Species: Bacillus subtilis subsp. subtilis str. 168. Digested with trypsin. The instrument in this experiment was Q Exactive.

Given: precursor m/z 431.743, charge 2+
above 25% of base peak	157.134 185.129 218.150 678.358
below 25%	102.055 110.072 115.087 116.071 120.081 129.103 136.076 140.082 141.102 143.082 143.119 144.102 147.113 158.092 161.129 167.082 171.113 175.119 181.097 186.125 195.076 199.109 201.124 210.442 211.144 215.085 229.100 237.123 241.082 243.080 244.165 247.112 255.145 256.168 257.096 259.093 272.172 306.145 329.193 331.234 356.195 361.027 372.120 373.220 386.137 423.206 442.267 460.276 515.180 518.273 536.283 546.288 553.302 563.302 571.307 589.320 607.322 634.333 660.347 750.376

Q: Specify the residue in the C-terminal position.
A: R (arginine).

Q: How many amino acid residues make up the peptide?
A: 8 amino acid residues.

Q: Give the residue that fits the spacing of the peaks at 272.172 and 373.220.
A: The distance between the peaks is 101.048, which fits the residue mass of threonine (T), 101.048.

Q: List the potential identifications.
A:
1) AIAAYTPR (0.99)

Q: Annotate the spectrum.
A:
  175.119 y1
  272.172 y2
  373.220 y3
  536.283 y4
  607.322 y5
  678.358 y6
  185.129 b2
  256.168 b3
  158.092 y1-NH3
  255.145 y2-NH3
  356.195 y3-NH3
  518.273 y4-H2O
  660.347 y6-H2O
  157.134 a2
  115.087 int(AA-CO)
  143.082 int(AA)
  171.113 int(TP-CO)
  181.097 int(TP-H2O)
  199.109 int(TP)
  306.145 int(AAY)
  136.076 Imm-Y

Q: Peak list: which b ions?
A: b2 and b3.

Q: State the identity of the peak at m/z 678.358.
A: m/z 678.358 is y6: the last 6 residues (AAYTPR), charge 1+.

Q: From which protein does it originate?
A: Protein translocase subunit SecA (secA, P28366), residues 638 to 645.

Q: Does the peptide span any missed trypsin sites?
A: There are none.